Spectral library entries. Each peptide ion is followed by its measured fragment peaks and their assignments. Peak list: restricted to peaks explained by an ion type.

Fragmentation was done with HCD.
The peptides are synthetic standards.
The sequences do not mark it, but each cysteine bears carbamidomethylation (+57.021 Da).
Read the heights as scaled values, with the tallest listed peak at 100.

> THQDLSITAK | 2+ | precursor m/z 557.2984
110.072	24	immonium H
129.102	31	y1-H2O
130.086	21	y1-NH3
145.097	3	int(TA-CO)
147.113	37	y1
173.092	2	int(TA)
197.128	3	int(IT-H2O)
200.140	6	y2-H2O
201.124	6	y2-NH3
211.119	15	a2
215.139	3	int(IT)
218.150	29	y2
221.103	10	b2-H2O
229.119	2	int(DL)
239.114	100	b2
244.093	9	int(QD)
266.124	7	int(HQ)
298.140	4	int(DLS-H2O)
301.186	2	y3-H2O
302.171	4	y3-NH3
316.150	5	int(DLS)
319.198	39	y3
349.162	4	b3-H2O
357.177	10	int(QDL)
367.173	16	b3
389.199	2	b7-H2O++
429.237	2	y8-H2O++
432.282	9	y4
444.209	9	int(QDLS)
464.190	2	b4-H2O
482.199	14	b4
497.769	2	y9-H2O++
506.775	19	y9++
519.314	11	y5
567.291	3	a5
577.276	2	b5-H2O
595.284	10	b5
632.398	10	y6
664.305	16	b6-H2O
682.316	15	b6
747.427	13	y7
777.390	8	b7-H2O
795.398	4	b7
857.473	5	y8-H2O
858.460	14	y8-NH3
875.485	18	y8
878.436	4	b8-H2O
Confidence: confident